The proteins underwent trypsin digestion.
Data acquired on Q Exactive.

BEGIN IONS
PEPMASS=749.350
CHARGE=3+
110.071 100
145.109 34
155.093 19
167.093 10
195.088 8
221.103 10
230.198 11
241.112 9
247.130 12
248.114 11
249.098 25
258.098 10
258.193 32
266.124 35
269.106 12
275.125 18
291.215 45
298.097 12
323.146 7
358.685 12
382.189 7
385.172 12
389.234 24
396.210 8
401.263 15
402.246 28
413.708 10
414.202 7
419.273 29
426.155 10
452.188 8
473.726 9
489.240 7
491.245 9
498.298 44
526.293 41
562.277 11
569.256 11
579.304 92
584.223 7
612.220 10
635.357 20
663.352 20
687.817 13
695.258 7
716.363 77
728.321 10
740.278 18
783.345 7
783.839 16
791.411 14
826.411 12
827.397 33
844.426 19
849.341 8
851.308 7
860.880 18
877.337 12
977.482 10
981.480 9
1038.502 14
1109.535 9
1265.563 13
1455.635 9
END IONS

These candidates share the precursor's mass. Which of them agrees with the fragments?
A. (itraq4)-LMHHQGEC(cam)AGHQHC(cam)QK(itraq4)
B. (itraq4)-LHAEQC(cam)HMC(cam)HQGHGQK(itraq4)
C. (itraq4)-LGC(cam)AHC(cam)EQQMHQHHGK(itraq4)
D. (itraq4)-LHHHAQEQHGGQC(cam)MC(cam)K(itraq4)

Answer: A

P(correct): 0.99
What each peak is: {"Imm-H": 110.071, "whole tag": 145.109, "internal GH-CO": 167.093, "internal GH": 195.088, "a1": 230.198, "internal MH-CO": 241.112, "internal HH-CO": 247.130, "b1": 258.193, "internal HQ": 266.124, "internal MH": 269.106, "internal HH": 275.125, "y1": 291.215, "internal HC(cam)": 298.097, "internal HQG": 323.146, "y4++": 358.685, "b2": 389.234, "b5++": 396.210, "y2-H2O": 401.263, "y2-NH3": 402.246, "y5-NH3++": 414.202, "y2": 419.273, "internal QHC(cam)": 426.155, "internal HQGE": 452.188, "b7++": 489.240, "y6++": 491.245, "a3": 498.298, "b3": 526.293, "y3-NH3": 562.277, "b8++": 569.256, "y3": 579.304, "a4": 635.357, "b4": 663.352, "y4": 716.363, "y11++": 728.321, "y12-H2O++": 783.345, "y12-NH3++": 783.839, "b5": 791.411, "y5-NH3": 827.397, "y5": 844.426, "y13++": 860.880, "b7": 977.482, "y6": 981.480, "y7": 1038.502, "y8": 1109.535, "b10": 1265.563, "y11": 1455.635}